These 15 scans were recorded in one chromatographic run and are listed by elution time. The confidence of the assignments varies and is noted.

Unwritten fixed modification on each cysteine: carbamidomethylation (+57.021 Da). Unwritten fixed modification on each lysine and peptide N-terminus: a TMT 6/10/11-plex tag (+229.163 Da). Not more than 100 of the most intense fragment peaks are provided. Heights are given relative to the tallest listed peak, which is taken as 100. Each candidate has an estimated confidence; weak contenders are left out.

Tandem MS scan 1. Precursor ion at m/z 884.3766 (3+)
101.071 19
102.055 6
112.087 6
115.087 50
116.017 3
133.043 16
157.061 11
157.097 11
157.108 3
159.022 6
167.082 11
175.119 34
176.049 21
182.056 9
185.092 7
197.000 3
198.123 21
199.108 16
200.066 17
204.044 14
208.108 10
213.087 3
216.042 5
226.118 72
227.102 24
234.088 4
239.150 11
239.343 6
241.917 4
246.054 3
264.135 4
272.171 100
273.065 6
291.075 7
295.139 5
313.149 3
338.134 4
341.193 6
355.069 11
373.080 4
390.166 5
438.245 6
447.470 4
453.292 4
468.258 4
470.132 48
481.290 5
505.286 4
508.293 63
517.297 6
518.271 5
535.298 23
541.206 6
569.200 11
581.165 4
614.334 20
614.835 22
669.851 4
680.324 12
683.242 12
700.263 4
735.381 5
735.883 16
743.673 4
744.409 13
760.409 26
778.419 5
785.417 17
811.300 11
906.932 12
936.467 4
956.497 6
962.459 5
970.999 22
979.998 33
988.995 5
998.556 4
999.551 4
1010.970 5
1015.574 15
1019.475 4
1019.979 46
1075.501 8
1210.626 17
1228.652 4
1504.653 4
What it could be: unknown

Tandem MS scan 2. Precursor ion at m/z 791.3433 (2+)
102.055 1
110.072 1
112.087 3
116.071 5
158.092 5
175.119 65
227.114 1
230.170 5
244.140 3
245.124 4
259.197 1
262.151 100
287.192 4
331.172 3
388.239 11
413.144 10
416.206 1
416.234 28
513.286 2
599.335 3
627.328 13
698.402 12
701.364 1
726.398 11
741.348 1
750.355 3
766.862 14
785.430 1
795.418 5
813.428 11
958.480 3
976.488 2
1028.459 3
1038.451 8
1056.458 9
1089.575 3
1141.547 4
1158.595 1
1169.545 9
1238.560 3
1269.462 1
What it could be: unassigned

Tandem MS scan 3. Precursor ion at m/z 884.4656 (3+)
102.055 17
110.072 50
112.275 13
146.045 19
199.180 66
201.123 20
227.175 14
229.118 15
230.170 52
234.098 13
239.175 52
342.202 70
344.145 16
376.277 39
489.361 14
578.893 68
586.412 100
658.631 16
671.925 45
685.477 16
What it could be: no peptide assigned

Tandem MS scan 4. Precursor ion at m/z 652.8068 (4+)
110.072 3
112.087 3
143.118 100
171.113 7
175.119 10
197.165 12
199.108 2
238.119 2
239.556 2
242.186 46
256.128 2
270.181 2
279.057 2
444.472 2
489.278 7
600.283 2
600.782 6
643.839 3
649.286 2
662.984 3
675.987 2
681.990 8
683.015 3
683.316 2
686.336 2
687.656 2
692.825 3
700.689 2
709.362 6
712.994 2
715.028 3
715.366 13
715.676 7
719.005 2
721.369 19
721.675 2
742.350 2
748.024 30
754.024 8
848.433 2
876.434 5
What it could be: no confident match

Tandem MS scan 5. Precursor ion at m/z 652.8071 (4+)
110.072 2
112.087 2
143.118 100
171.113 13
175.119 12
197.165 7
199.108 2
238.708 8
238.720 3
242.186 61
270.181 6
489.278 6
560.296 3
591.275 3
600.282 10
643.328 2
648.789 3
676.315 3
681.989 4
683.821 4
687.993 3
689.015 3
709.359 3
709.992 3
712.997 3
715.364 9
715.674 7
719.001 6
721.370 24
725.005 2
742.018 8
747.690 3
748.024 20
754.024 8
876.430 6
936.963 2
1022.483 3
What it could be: unassigned

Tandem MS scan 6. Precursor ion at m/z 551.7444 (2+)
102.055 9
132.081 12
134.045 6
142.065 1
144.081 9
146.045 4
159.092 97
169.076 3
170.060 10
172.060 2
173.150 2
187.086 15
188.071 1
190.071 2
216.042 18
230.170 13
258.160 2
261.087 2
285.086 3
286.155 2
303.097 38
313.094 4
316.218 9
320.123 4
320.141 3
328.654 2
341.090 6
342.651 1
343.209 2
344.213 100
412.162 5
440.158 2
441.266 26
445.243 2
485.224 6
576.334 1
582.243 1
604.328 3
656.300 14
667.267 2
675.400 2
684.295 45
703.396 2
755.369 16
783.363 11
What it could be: unassigned

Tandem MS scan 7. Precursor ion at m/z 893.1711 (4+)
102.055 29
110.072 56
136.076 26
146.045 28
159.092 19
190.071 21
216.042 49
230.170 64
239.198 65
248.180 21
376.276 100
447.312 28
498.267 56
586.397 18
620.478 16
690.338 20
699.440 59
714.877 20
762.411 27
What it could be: no confident match

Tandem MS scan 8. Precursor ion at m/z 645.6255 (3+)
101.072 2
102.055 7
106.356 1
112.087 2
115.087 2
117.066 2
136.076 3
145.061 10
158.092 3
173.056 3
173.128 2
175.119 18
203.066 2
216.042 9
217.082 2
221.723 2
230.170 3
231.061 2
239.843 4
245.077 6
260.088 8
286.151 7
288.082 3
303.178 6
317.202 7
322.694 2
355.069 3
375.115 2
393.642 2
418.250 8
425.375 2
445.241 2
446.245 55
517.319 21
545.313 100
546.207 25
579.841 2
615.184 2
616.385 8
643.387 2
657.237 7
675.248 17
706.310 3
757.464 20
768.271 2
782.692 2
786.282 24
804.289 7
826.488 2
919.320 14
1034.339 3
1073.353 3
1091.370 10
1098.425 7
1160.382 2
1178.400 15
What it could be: no peptide assigned

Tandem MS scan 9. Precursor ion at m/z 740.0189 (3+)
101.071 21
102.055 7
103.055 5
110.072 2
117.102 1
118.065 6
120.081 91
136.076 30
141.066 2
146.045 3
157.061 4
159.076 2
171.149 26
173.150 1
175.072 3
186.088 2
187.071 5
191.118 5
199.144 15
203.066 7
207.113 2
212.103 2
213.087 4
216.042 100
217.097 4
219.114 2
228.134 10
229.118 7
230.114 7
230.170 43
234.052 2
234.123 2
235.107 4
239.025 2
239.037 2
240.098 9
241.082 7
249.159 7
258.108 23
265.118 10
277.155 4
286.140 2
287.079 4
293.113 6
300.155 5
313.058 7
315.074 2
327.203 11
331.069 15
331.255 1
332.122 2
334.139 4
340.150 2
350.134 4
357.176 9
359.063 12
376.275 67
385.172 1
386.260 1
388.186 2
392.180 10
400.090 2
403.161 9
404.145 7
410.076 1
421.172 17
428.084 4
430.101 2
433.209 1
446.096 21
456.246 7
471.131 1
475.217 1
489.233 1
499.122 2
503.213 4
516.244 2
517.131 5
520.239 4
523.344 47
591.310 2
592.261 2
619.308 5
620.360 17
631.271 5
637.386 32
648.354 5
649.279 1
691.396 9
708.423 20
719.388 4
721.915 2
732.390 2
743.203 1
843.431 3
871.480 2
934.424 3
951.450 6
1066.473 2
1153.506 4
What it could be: unidentified

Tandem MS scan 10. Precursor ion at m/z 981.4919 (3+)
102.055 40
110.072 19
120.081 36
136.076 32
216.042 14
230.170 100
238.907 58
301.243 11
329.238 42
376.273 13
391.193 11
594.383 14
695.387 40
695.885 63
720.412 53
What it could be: none found

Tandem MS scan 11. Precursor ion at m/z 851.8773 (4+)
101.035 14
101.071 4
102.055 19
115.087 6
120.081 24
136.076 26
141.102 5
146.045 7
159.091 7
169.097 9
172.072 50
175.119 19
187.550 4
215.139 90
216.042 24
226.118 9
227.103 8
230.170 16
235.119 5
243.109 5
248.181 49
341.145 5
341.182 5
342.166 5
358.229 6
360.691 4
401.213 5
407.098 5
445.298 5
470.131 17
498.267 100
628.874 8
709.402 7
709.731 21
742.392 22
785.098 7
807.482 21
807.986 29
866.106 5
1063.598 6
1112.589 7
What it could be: no confident match

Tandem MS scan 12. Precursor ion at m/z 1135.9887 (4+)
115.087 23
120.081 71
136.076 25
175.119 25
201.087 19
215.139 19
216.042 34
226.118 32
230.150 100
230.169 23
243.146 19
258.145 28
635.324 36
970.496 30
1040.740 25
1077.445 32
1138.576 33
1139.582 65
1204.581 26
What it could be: not identified

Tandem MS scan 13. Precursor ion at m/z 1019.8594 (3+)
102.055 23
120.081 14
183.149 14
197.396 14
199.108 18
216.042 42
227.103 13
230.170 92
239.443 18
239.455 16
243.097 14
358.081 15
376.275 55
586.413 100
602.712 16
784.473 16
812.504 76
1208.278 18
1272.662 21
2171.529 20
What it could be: no reliable match

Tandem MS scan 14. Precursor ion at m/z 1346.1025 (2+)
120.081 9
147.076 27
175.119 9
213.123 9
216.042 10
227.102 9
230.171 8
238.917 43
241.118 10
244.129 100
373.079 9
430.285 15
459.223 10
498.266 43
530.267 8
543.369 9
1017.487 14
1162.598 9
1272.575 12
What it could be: no peptide assigned

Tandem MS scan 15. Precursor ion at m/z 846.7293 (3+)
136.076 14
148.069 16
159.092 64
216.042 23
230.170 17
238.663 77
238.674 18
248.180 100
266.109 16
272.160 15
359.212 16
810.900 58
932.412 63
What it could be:
1) ERDASY[Phospho]PLQDTTGYTARER	very weak
2) ERDASYPLQDTTGY[Phospho]TARER	very weak
3) ERDAS[Phospho]YPLQDTTGYTARER	very weak
Localization is not certain.
Fragment annotation, taking the likeliest candidate:
m/z 216.042: Imm-Y(ph)
m/z 230.170: tag ion
m/z 359.212: b(1)
m/z 136.076: Imm-Y

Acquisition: Derived from Homo sapiens. Tryptic digestion, phosphotyrosine immunoprecipitation followed by IMAC enrichment; label-free LC-MS/MS on a Q Exactive. Sample conditions: material: epithelial cells; health: HER2-positive breast cancer; extract: phosphotyrosine immunoprecipitation and IMAC phosphopeptide enrichment. The digestion used trypsin. The fragmentation method was HCD, and the measurements were made on Q Exactive.